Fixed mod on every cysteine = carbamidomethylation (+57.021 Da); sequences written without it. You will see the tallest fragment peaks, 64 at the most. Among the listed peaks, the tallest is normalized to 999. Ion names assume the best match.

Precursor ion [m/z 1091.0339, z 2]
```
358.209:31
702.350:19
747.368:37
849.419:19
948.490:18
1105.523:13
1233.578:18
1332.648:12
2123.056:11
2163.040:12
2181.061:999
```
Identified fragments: 358.21 is y4, 747.37 is y7 +PEY, 1105.52 is y11, 1233.58 is y12 +Q, 1332.65 is y13 +V, 702.35 is b6, 849.42 is b7 +F, 948.49 is b8 +V, 2181.06 is parent
Leading candidate: MKLDDVFVQADTAPEYPGGK 90%
Modifications: none; Calculated monoisotopic mass: 2180.0460 Da; Mass error: +3.3 ppm; Intensity explained: 98%; Bonds covered: 6 of 19; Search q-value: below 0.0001; Source protein: TonB C-terminal domain-containing protein (D1632_02500, A0A3M7LFH1); Location: 33-52; Organism: Chryseobacterium nematophagum

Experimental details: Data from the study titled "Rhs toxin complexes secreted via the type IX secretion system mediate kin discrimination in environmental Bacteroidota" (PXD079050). Organism: Chryseobacterium nematophagum. Digestion was done with trypsin. Instrument used: timsTOF HT.